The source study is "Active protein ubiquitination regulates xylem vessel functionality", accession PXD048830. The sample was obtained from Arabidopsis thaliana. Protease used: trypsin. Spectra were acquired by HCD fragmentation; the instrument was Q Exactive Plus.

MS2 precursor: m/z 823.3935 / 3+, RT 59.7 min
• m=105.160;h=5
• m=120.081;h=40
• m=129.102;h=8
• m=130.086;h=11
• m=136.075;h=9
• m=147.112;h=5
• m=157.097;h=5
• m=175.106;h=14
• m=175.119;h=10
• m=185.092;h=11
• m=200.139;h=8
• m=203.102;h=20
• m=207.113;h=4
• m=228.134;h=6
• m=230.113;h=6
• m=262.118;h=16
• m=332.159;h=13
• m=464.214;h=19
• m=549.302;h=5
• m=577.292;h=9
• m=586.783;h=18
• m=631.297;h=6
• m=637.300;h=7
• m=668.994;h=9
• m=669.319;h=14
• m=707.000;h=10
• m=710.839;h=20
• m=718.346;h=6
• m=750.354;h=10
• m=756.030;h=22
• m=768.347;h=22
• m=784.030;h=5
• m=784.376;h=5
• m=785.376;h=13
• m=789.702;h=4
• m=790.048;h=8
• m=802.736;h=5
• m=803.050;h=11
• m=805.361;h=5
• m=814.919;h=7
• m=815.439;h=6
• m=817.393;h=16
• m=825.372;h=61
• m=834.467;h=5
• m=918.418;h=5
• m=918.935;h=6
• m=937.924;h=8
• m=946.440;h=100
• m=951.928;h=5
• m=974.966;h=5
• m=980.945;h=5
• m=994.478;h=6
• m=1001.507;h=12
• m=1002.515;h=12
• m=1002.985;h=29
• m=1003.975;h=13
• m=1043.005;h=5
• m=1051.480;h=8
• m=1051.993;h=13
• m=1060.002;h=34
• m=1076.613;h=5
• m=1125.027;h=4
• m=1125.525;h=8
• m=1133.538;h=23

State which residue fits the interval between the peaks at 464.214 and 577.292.
The peaks are 113.078 apart, matching leucine or isoleucine (L/I) with residue mass 113.084.

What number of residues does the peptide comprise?
19 amino acid residues.

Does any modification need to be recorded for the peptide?
Yes, it bears a diglycine remnant of ubiquitin on K6.

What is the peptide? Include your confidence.
TTFNIK(gg)NDFTPEEEEEVRR
P(correct): 0.99

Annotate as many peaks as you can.
- 175.12: y(1)
- 946.44: y(7)
- 586.78: y(9)²⁺
- 637.30: y(10)²⁺
- 710.84: y(11)²⁺
- 768.35: y(12)²⁺
- 825.37: y(13)²⁺
- 1002.99: y(15)²⁺
- 1060.00: y(16)²⁺
- 1133.54: y(17)²⁺
- 756.03: y(17)³⁺
- 203.10: b(2)
- 464.21: b(4)
- 577.29: b(5)
- 937.92: y(14)-NH3²⁺
- 994.48: y(15)-NH3²⁺
- 1051.48: y(16)-NH3²⁺
- 1125.03: y(17)-NH3²⁺
- 185.09: b(2)-H2O
- 332.16: b(3)-H2O
- 175.11: a(2)
- 549.30: a(5)
- 817.39: precursor-H2O³⁺
- 200.14: internal NI-CO
- 228.13: internal NI
- 262.12: internal FN
- 120.08: imm F
- 1125.53: y(17)-NH3²⁺ 13C